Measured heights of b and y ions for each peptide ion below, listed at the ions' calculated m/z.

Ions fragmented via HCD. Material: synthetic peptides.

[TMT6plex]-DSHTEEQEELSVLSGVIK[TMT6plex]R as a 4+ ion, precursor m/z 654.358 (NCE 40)
594.387;100 y_9++
650.929;65 y_10++
569.288;59 b_3
335.672;55 b_4++
285.148;54 b_3++
779.972;48 y_12++
400.193;46 b_5++
715.451;46 y_11++
464.714;45 b_6++
432.229;41 b_2
888.583;38 y_6
175.119;32 y_1
1001.667;32 y_7
345.197;30 b_1
528.743;30 b_7++
550.871;30 y_8++
501.337;28 y_7++
799.378;22 b_5
1187.767;22 y_9
928.421;20 b_6
593.265;17 b_8++
444.795;15 y_6++
670.336;15 b_4
844.001;13 y_13++
801.551;12 y_5
908.523;12 y_14++
657.786;11 b_9++
1100.735;11 y_8
401.279;6 y_5++
532.377;5 y_2
645.461;5 y_3
973.044;5 y_15++

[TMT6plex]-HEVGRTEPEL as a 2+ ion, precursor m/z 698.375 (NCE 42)
496.272;100 b_2
367.229;90 b_1
358.197;87 y_3
519.780;73 b_7++
900.479;55 y_8
595.340;50 b_3
1029.521;50 y_9
404.735;38 b_5++
632.828;33 b_9++
652.362;26 b_4
801.410;24 y_7
261.145;11 y_2
455.259;9 b_6++
568.307;9 b_8++
744.389;8 y_6
132.102;6 y_1

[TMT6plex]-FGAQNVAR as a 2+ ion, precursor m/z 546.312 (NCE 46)
175.119;100 y_1
505.297;69 b_3
747.399;68 b_5
633.356;63 b_4
434.260;37 b_2
715.385;21 y_7
377.239;16 b_1
246.156;14 y_2
345.224;8 y_3
459.267;8 y_4
658.363;5 y_6
846.467;4 b_6
587.326;3 y_5

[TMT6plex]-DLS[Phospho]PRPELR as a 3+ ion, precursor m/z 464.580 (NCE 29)
384.230;100 y_6++
288.203;11 y_2
514.298;9 y_4
345.197;6 b_1
439.720;6 b_5++
175.119;3 y_1
552.768;2 b_7++
458.281;1 b_2

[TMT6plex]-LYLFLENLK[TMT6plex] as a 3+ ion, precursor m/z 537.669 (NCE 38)
506.318;100 b_2
376.276;93 y_1
619.402;80 b_3
732.445;53 y_4
603.403;52 y_3
489.360;39 y_2
766.470;27 b_4
845.529;21 y_5

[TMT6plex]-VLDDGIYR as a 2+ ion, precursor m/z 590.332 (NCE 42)
508.288;100 y_4
175.119;61 y_1
729.398;53 b_5
623.315;40 y_5
672.377;35 b_4
329.239;33 b_1
557.350;28 b_3
442.323;14 b_2
851.426;13 y_7
842.482;12 b_6
338.182;8 y_2
738.342;7 y_6
451.266;2 y_3

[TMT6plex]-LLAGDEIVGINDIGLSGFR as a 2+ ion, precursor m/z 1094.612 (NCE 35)
749.430;100 y_7
343.254;86 b_1
456.338;63 b_2
699.424;56 b_5
828.466;50 b_6
941.551;40 b_7
527.375;38 b_3
1148.606;33 y_11
1489.801;32 y_14
1040.619;30 b_8
1247.674;24 y_12
1732.886;22 y_17
1439.794;20 b_12
1661.849;20 y_16
1097.640;18 b_9
1845.970;18 y_18
175.119;17 y_1
636.346;15 y_6
1360.758;15 y_13
864.457;12 y_8
978.500;12 y_9
584.397;11 b_4
1210.724;10 b_10
466.241;8 y_4
1604.828;6 y_15
379.209;5 y_3
1091.584;5 y_10
579.325;4 y_5
1324.767;3 b_11
1552.878;3 b_13
322.187;2 y_2
1609.900;2 b_14
1722.984;1 b_15